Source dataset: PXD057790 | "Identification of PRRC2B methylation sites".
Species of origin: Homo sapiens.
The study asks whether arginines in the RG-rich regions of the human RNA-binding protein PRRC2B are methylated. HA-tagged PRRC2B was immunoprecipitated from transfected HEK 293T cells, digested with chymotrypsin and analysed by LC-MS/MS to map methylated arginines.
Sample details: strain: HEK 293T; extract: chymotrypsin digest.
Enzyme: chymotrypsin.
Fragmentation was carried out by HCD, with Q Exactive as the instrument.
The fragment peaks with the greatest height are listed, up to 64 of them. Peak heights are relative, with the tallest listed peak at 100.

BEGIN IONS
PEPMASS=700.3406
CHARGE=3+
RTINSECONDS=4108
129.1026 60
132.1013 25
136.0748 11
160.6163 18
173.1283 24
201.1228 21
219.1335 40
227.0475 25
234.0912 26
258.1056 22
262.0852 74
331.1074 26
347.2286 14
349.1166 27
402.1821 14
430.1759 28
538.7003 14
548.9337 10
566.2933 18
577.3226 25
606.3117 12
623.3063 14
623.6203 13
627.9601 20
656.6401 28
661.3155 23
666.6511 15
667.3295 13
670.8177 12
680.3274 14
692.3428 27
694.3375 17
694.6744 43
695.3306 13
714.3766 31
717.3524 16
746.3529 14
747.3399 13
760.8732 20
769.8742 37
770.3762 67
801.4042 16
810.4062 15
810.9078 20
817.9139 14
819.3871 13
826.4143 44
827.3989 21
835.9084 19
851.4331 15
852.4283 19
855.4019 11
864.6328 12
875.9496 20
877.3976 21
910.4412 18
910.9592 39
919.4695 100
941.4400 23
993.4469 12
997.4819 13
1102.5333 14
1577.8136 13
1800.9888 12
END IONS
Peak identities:
132.1013,y1
201.1228,y2-H2O
219.1335,y2
234.0912,a2
262.0852,b2
331.1074,b3-H2O
347.2286,y3
349.1166,b3
430.1759,b4-H2O
577.3226,y5
692.3428,y12-H2O^2
694.3375,prec-H2O^3
714.3766,y6
760.8732,y13-H2O^2
769.8742,y13^2
770.3762,y13^2 iso1
826.4143,y14^2
851.4331,y7
875.9496,y15^2
910.9592,y16-NH3^2
919.4695,y16^2
997.4819,b9
1102.5333,y9
ID: TC[Carbamidomethyl]SVLHEGLHNHHTEKSL
ID confidence: firm
PTMs: carbamidomethylation on C2
Molecular formula: C88H139N29O29S
Intensity explained: 51%
Backbone bonds with an ion: 11 of 17
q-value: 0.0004
Precursor neutral mass: 2098.000 Da
Stretches of unproven order: T1-C2, H6-L9, H10-N11, T14-E15